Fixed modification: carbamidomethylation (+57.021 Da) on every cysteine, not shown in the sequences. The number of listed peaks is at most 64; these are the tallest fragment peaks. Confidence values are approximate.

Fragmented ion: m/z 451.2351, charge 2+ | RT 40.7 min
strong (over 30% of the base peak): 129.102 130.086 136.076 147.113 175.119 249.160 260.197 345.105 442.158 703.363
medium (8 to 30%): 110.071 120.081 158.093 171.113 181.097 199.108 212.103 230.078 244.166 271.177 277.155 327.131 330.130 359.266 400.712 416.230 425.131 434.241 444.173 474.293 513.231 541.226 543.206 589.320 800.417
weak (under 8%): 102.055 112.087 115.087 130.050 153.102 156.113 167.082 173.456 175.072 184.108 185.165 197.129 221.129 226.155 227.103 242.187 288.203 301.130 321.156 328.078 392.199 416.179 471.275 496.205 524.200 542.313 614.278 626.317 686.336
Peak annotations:
147.113  y1 +K
260.197  y2 +L
359.266  y3 +V
474.293  y4 +D
589.320  y5 +D
703.363  y6 +N
800.417  y7 +P
400.712  y7++
199.108  b2 +TP
543.206  b5 +NDD
129.102  y1-H2O
130.086  y1-NH3
242.187  y2-H2O
686.336  y6-NH3
392.199  y7-NH3++
181.097  b2-H2O
171.113  a2
327.131  internal PND
330.130  internal DDV
345.105  internal NDD
442.158  internal PNDD
444.173  internal NDDV
541.226  internal PNDDV
Peptide: TPNDDVLK
Probability: 99%
Could also be: nothing close
PTMs: none | Molecular formula: C38H64N10O15 | Intensity explained: 48% | Bonds covered: 7 of 7 | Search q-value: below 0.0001 | Source protein: Outer membrane protein, OMP85 family (HMPREF0397_1768, D5REY3) | Protein positions: 290-297 | Species: Fusobacterium nucleatum | Neutral mass: 900.456 Da | Residues whose order the peaks leave open: none

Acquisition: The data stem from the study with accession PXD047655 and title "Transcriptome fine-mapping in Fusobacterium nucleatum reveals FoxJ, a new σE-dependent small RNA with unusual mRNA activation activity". The biological material was derived from Fusobacterium nucleatum subsp. nucleatum ATCC 23726. Sample conditions: strain: ATCC 23726; material: cells; genome: NZ_CP028109.1. The protein sample was treated with trypsin for digestion. For these measurements the instrument was Orbitrap Fusion and fragmentation was done by HCD.